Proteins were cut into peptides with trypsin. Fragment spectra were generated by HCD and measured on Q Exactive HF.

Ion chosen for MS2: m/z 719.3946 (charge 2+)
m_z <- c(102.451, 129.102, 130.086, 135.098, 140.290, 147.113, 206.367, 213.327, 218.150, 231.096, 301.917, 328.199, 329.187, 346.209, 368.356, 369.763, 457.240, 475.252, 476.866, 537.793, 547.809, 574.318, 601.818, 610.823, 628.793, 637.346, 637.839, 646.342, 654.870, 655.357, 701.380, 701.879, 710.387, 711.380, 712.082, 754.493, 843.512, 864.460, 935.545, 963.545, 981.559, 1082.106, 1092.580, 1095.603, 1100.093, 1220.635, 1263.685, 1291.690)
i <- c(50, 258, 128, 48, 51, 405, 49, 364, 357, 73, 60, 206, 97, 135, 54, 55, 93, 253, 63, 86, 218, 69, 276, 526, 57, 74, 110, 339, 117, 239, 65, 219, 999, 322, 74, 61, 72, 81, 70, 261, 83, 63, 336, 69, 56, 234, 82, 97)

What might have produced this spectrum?
* ETLNHRIVEQAK [very strong]

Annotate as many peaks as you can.
* 129.102 = y1-H2O
* 130.086 = y1-NH3
* 147.113 = y1
* 218.150 = y2
* 231.096 = b2
* 328.199 = y3-H2O
* 329.187 = y3-NH3
* 346.209 = y3
* 457.240 = y4-H2O
* 475.252 = y4
* 537.793 = b9-H2O++
* 547.809 = y9++
* 574.318 = y5
* 601.818 = b10-H2O++
* 610.823 = b10++
* 637.346 = b11-H2O++
* 637.839 = b11-NH3++
* 646.342 = b11++
* 654.870 = y11++
* 710.387 = precursor-H2O++
* 843.512 = y7
* 864.460 = b7
* 935.545 = a8
* 963.545 = b8
* 1092.580 = b9
* 1220.635 = b10
* 1263.685 = a11
* 1291.690 = b11

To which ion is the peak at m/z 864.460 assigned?
m/z 864.460 is identified as b7, representing the first 7 residues (ETLNHRI), charge 1+.

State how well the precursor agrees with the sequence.
Calc. m/z 719.3941, error +0.7 ppm.